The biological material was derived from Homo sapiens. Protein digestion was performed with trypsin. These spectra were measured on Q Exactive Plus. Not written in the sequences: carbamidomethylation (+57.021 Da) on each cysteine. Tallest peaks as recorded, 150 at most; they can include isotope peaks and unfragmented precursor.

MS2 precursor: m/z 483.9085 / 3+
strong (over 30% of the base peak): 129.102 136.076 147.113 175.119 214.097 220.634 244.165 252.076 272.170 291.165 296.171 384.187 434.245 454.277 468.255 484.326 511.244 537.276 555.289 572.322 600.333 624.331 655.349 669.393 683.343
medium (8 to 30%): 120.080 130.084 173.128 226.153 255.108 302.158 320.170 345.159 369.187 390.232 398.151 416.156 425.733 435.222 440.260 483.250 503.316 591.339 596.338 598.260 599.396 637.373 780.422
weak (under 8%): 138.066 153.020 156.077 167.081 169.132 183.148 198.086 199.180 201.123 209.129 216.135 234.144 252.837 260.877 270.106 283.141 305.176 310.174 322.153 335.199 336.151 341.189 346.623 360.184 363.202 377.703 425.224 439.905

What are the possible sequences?
DRPVSQPS[Phospho]LVGSK (very strong)

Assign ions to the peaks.
129.102 = y1-H2O, 130.084 = y1-NH3, 147.113 = y1, 216.135 = y2-H2O, 234.144 = y2, 255.108 = b2-NH3, 291.165 = y3, 335.199 = y7-H3PO4(2+), 341.189 = a3, 369.187 = b3, 384.187 = y7(2+), 390.232 = y4, 440.260 = a4, 468.255 = b4, 503.316 = y5, 537.276 = b5-H2O, 555.289 = b5, 655.349 = a6, 669.393 = y7-H3PO4, 683.343 = b6

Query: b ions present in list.
b3, b4, b5 and b6.

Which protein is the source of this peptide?
Serine/threonine-protein kinase WNK1 (WNK1, Q9H4A3), residues 163 to 175.

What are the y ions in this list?
y1, y2, y3, y4, y5 and y7.

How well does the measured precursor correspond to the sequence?
A theoretical m/z of 483.9081 puts the error at +0.8 ppm.